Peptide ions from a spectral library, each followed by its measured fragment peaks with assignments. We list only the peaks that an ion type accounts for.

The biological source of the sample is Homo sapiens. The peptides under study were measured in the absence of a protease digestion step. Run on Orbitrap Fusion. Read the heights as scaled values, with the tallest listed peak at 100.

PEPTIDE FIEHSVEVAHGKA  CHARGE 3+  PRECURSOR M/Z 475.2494
102.055 (7) (imm(E))
110.071 (51) (imm(H))
120.080 (100) (imm(F))
186.123 (9) (internal GK)
209.102 (8) (internal AH)
218.149 (9) (y2)
233.165 (72) (a2)
249.098 (13) (internal EH-H2O)
261.159 (7) (b2)
267.108 (39) (internal EH)
275.171 (25) (y3)
412.229 (45) (y4)
483.266 (36) (y5)
573.289 (16) (y11-H2O++)
582.336 (13) (y6)
614.291 (13) (b5)
693.365 (10) (y7-H2O)
711.374 (17) (y7)
810.450 (19) (y8)
842.402 (43) (b7)
897.480 (85) (y9)
1034.537 (32) (y10)
Confidence: secure